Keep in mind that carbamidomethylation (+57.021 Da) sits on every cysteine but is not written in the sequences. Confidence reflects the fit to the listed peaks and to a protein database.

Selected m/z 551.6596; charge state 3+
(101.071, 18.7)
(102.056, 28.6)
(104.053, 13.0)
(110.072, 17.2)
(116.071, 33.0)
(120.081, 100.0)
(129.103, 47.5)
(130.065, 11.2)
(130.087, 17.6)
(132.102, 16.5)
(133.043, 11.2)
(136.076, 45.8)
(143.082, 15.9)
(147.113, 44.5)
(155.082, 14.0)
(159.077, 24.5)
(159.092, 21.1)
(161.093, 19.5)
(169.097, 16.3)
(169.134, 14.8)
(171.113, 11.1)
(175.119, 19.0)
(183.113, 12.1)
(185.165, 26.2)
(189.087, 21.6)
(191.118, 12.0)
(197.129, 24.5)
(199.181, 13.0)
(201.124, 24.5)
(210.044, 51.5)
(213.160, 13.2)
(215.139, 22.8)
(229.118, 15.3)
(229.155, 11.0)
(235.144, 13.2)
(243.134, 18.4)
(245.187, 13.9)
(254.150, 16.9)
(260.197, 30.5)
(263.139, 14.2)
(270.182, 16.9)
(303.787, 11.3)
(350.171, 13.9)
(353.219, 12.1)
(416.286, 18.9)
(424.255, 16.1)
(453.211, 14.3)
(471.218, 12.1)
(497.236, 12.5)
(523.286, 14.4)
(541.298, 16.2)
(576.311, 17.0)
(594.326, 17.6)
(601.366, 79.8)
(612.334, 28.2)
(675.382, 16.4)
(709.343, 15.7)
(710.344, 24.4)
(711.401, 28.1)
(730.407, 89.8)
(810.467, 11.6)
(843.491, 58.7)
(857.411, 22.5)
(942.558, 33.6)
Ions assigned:
147.113 y1
260.197 y2
416.286 y4
601.366 y6
730.407 y7
843.491 y8
942.558 y9
189.087 b2
541.298 b6
612.334 b7
711.401 b8
810.467 b9
129.103 y1-H2O
130.087 y1-NH3
523.286 b6-H2O
594.326 b7-H2O
161.093 a2
254.150 int. GPV
270.182 int. VVA
353.219 int. GPVV
101.071 imm(Q)
102.056 imm(E)
Putative IDs:
  STGPVVAVVLEGQGVIK [0.99]
Modified residues: none | Theoretical neutral mass: 1651.9509 Da | Precursor error: +3.7 ppm | Intensity explained: 44% | Cleavages seen: 10 of 16 | Source protein: Nucleoside diphosphate kinase (LOC116296968, A0A6P8I8H1) | Position in protein: 70-86 | Cleavage: one end was not made by the enzyme | Residues whose order the peaks leave open: S1-T2, G3-V6, G12-Q13, G14-V15

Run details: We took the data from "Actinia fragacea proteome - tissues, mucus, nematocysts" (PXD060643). This one is from Actinia fragacea. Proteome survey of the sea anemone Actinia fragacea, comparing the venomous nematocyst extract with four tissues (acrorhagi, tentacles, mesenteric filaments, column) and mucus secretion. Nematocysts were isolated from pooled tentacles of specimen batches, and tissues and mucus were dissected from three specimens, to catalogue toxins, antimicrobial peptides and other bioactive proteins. Digestion was done with trypsin. Instrument = Q Exactive HF; fragmentation = HCD.